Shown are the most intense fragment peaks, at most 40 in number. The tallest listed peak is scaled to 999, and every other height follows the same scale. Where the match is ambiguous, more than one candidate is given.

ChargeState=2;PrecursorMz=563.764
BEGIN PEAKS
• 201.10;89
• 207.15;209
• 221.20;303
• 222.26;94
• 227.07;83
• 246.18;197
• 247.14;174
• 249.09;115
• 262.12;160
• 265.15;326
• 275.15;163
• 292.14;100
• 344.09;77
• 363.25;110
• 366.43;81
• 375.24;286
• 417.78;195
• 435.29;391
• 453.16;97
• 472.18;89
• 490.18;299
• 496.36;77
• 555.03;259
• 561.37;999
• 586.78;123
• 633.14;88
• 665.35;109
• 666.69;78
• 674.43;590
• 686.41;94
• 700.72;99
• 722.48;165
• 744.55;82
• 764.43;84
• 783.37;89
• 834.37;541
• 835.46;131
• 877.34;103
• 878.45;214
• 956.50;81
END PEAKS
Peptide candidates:
- EYC(cam)IADLSR (0.99)
Formula: C47H75N13O17S
Calculated mass: 1125.5125 Da
Matched intensity: 53%
From protein: Protein FRA10AC1 homolog (Fra10ac1, Q8BP78)
Species: Mus musculus
Measured neutral mass: 1125.513 Da
Marked peaks:
262.12 → y2
265.15 → a2
275.15 → b2-H2O
375.24 → y3
417.78 → y7++
453.16 → b3
490.18 → y4
555.03 → prec-H2O++
561.37 → y5
674.43 → y6
834.37 → y7
835.46 → y7 M+1

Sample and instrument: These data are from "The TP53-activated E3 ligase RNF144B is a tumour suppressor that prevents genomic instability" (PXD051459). The sample was taken from Mus musculus. enzyme=trypsin. The fragmentation method was HCD, and the measurements were made on Orbitrap Eclipse. Fragment masses are of low resolution, good to about 0.5 m/z.